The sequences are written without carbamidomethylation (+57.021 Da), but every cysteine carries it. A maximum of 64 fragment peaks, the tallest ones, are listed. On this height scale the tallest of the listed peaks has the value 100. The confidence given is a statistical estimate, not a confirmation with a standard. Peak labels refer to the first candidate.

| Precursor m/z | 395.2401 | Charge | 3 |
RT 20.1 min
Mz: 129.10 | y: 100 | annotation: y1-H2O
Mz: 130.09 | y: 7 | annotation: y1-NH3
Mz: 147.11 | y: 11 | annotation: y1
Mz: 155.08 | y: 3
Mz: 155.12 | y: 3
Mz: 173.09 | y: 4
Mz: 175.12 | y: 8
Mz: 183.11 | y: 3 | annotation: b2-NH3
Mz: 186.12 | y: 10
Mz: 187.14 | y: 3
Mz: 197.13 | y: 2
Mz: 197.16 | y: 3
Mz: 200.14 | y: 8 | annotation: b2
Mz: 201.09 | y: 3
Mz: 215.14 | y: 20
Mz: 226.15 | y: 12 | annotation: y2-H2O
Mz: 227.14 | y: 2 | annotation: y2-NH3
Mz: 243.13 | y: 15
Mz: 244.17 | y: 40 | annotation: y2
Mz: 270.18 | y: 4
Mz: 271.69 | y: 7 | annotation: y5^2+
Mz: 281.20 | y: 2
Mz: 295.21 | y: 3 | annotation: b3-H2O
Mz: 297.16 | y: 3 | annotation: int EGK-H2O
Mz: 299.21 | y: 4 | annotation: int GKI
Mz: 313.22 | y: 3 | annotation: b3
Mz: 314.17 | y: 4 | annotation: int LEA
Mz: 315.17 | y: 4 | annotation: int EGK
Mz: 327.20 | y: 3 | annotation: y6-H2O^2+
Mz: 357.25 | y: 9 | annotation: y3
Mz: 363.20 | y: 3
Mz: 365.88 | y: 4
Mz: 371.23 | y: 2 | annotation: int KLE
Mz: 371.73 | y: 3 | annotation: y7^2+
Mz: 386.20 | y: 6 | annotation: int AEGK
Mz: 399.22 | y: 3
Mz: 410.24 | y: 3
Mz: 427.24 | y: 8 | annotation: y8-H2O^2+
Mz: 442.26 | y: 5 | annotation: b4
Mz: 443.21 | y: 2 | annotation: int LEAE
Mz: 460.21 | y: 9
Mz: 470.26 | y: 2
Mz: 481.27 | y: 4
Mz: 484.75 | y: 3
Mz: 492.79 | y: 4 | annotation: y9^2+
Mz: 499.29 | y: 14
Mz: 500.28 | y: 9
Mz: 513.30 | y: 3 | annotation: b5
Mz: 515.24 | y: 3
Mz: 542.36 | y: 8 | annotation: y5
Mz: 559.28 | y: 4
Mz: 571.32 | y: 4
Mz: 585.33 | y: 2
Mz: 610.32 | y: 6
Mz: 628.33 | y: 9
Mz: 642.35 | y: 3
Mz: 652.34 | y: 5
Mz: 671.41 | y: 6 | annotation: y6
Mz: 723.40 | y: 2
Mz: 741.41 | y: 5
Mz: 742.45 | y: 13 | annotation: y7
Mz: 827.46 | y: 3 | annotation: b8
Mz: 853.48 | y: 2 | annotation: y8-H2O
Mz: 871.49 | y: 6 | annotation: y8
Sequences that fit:
1. AKLEAEGKIPK, 99%
Share of listed intensity explained: 62%
Backbone bonds with an ion: 8 of 10
Observed mass: 1182.698 Da
Order taken from the database: A1-K2, G7-K8

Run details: Taxonomy: Homo sapiens. Experimental condition: clinical group: histologically normal; time: fetal; material: testis; extract: basic reversed-phase peptide fractionation; method: basic reversed-phase fractionation, LTQ Orbitrap Elite; fraction: 12. The sample was digested using trypsin. Peptide fragmentation: HCD.